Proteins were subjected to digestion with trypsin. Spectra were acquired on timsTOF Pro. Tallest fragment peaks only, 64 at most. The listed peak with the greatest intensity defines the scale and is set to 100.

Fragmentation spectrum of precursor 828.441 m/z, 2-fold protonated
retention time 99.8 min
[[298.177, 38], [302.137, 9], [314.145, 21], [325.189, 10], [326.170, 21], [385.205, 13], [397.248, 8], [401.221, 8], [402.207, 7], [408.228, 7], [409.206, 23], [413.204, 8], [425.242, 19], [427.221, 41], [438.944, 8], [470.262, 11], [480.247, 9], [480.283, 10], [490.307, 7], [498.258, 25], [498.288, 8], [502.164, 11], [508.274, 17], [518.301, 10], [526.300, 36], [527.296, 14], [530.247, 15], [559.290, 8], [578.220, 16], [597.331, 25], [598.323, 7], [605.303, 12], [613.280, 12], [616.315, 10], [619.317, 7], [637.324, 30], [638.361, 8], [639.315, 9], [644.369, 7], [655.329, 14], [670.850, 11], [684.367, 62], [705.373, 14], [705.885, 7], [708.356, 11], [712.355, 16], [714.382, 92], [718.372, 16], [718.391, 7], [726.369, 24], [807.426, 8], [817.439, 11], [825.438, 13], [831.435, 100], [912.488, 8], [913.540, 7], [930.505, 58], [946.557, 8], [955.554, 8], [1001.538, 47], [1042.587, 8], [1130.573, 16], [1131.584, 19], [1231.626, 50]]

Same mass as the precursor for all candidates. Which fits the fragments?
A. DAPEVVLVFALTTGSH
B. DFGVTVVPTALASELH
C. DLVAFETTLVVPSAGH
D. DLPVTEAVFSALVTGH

The answer is DLPVTEAVFSALVTGH, option D.

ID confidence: 99%
Labelled peaks: 298.177 is a3 | 302.137 is TEA internal | 314.145 is y3 | 326.170 is b3 | 397.248 is a4 | 425.242 is b4 | 427.221 is PVTE internal | 498.258 is PVTEA internal | 508.274 is b5-H2O | 526.300 is y5 | 597.331 is y6 | 616.315 is y12++ | 637.324 is b6-H2O | 655.329 is b6 | 684.367 is y7 | 705.373 is y14-H2O++ | 708.356 is b7-H2O | 714.382 is y14++ | 726.369 is b7 | 807.426 is b8-H2O | 825.438 is b8 | 831.435 is y8 | 912.488 is y9-H2O | 930.505 is y9 | 1001.538 is y10 | 1130.573 is b11 | 1131.584 is b11 13C | 1231.626 is y12